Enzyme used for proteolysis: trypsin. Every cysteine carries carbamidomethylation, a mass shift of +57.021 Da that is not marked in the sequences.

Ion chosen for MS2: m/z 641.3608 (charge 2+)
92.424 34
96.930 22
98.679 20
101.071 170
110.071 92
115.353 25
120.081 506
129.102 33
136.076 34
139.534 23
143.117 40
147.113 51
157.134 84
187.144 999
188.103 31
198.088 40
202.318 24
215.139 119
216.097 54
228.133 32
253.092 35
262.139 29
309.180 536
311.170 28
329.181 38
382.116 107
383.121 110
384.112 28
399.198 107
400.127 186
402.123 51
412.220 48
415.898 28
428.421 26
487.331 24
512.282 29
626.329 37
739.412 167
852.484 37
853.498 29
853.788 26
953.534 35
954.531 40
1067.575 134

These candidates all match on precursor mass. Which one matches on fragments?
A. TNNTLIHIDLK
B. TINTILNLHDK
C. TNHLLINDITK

Candidate B, TINTILNLHDK.

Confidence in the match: 99%
Fragment matches: imm(H) at 110.071, y1-18 at 129.102, y1 at 147.113, a2 at 187.144, int(NT-28) at 188.103, int(NT-18) at 198.088, b2 at 215.139, int(NT) at 216.097, int(IN) at 228.133, int(HD) at 253.092, y2 at 262.139, b3-18 at 311.170, b3 at 329.181, y3 at 399.198, b4-18 at 412.220, y4 at 512.282, y5 at 626.329, y6 at 739.412, y8 at 953.534, y8 isotope at 954.531, y9 at 1067.575